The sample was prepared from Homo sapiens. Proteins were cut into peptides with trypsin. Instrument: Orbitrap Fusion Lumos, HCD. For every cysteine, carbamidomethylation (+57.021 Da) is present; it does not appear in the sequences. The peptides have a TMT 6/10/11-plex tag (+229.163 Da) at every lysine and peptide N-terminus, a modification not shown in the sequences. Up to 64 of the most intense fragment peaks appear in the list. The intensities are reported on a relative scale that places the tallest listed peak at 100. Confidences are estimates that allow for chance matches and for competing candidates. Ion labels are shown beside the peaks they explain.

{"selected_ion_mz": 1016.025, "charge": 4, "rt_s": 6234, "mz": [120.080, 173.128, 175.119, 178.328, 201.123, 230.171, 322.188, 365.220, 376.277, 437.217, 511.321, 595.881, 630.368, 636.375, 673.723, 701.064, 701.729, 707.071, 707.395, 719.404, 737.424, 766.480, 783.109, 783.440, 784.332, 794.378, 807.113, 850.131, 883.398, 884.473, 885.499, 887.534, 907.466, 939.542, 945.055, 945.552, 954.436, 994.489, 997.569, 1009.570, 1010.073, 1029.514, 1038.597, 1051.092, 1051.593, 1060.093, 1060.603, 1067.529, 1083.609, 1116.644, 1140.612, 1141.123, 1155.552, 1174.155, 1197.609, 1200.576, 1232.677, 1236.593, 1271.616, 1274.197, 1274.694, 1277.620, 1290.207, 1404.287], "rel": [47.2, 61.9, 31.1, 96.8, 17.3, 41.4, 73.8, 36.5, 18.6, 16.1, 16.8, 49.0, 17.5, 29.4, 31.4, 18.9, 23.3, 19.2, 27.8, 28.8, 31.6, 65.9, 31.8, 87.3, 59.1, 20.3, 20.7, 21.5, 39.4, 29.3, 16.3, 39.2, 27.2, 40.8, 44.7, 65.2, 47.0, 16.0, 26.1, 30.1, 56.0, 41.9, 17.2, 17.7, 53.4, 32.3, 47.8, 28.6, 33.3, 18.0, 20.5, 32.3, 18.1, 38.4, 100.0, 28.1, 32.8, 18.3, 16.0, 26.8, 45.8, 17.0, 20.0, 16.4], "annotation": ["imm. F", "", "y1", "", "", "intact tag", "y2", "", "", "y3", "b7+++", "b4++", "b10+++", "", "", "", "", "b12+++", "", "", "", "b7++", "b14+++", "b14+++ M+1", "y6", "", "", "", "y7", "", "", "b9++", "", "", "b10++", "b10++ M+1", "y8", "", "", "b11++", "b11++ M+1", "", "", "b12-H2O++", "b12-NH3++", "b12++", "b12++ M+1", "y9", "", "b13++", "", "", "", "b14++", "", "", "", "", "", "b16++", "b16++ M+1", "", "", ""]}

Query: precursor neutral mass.
Subtract 1.00728 from the m/z and multiply the result by 4: 4060.071 Da.

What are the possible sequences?
KKMDLIDLEDETIDAEVM[+15.9949]NSLAVTMDDFR
Certainty: secure, 99%

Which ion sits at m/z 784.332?
The ion at m/z 784.332 is y6, corresponding to the last 6 residues (TMDDFR), charge 1+.

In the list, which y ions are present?
y1, y2, y3, y6, y7, y8 and y9.

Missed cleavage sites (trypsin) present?
2 skipped, after K1 and K2.